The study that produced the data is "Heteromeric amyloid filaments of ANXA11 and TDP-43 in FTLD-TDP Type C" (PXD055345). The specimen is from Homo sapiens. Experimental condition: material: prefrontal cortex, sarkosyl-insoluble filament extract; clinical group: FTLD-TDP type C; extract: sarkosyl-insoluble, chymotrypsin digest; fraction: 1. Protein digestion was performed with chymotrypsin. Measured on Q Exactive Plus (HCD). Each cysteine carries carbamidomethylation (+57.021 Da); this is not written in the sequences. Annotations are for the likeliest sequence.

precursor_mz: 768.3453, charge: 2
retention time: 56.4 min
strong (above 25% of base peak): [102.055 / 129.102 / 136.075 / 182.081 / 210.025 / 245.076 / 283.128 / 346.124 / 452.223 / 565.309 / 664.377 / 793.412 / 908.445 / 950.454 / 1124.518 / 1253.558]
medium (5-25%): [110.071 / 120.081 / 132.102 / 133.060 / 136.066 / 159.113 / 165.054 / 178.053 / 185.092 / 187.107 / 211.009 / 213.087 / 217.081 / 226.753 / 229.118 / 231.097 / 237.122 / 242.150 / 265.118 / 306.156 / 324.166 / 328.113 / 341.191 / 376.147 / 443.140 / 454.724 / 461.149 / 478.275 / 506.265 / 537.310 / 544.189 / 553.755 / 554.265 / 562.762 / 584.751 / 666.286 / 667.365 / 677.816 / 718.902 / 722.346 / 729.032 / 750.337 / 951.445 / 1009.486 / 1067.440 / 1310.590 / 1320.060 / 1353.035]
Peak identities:
mz,ion
182.081,y1 +Y
283.128,y2 +T
187.107,b2 +SV
324.166,b3 +H
452.223,b4 +Q
565.309,b5 +L
664.377,b6 +V
793.412,b7 +E
908.445,b8 +N[Deamidated]
454.724,b8^2
1009.486,b9 +T
1124.518,b10 +D
562.762,b10^2
1253.558,b11 +E
677.816,b12^2 +T
265.118,y2-H2O
1067.440,y9-NH3
666.286,y11-H2O^2
306.156,b3-H2O
553.755,b10-H2O^2
159.113,a2
537.310,a5
213.087,int. ET-H2O
217.081,int. N[Deamidated]T
229.118,int. VE
231.097,int. ET
242.150,int. QL
245.076,int. EN[Deamidated]
328.113,int. EN[Deamidated]T-H2O
346.124,int. EN[Deamidated]T
461.149,int. EN[Deamidated]TD
478.275,int. VHQL
102.055,imm(E)
110.071,imm(H)
136.075,imm(Y)
ID: SVHQLVEN[Deamidated]TDETY
Confidence in the match: 99%
Formula: C65H98N16O27
Theoretical neutral mass: 1534.6787 Da
Error: -1.7 ppm
Intensity explained: 73%
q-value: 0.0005
Measured neutral mass: 1534.676 Da